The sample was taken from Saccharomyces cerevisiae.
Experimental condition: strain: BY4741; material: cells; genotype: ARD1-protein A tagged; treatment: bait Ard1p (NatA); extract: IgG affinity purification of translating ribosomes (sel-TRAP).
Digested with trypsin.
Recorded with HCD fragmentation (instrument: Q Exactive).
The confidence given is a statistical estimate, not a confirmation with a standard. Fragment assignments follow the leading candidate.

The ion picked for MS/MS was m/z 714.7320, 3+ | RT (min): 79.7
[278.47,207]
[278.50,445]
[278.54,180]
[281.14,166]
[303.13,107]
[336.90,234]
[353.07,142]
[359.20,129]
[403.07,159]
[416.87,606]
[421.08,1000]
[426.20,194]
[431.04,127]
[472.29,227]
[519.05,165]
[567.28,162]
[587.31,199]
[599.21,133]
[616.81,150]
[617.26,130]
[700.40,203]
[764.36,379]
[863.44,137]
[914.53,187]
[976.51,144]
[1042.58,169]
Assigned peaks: y3 +PSR = 359.20 | y4 +L = 472.29 | y5 +D = 587.31 | y6 +L = 700.40 | y8 +TL = 914.53 | y9 +Q = 1042.58 | b3 +TSN = 303.13
Rank 1: TSNVSILSGQLQTLLDLPSR
P(correct): 0.90
Calculated mass: 2141.1692 Da | Precursor mass error: +2.3 ppm | Matched intensity: 20% | Bond coverage: 7 of 19 | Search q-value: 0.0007 | Taxon: Saccharomyces cerevisiae | Neutral mass: 2141.174 Da | Order taken from the database: T1-N3, V4-L11, T13-L14, P18-R20